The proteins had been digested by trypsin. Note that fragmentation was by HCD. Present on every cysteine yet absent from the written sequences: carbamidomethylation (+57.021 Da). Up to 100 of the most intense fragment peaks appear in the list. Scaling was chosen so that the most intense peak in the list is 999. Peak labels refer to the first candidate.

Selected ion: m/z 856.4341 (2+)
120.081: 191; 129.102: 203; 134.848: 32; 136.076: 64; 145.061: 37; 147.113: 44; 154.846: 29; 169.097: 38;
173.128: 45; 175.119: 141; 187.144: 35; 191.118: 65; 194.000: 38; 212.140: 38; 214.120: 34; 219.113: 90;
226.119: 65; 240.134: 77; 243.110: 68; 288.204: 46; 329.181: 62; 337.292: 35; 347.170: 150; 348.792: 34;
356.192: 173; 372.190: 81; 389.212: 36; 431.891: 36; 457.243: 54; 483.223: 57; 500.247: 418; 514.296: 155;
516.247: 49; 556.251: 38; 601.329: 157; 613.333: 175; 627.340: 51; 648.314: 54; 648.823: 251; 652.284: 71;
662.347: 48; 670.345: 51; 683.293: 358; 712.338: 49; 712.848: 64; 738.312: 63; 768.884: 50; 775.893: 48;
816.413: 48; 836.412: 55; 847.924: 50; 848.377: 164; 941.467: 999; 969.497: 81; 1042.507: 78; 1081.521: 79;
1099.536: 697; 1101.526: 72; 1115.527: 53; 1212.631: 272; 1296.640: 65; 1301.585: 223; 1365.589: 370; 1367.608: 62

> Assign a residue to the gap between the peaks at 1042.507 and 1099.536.
The separation is 57.029, consistent with glycine (G) at residue mass 57.021.

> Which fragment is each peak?
145.061 b1+; 175.119 y1+; 226.119 int(PQ); 240.134 b2-H2O+; 243.110 int(NQ); 288.204 y2+; 356.192 int(LNQ); 372.190 b3+; 483.223 b4-NH3+; 500.247 b4+; 514.296 y4+; 601.329 y5+; 613.333 b5+; 670.345 b6+; 775.893 y14-NH3++; 847.924 precursor-NH3++; 941.467 y8+; 1042.507 y9+; 1081.521 y10-H2O+; 1099.536 y10+; 1212.631 y11+

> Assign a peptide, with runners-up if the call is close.
- [Carbamyl]-TLNQLGTPQDSPELR 0.99

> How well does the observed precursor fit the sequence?
The error is 0.0 ppm, given a calculated m/z of 856.4341.

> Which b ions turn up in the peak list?
b1, b3, b4, b5 and b6.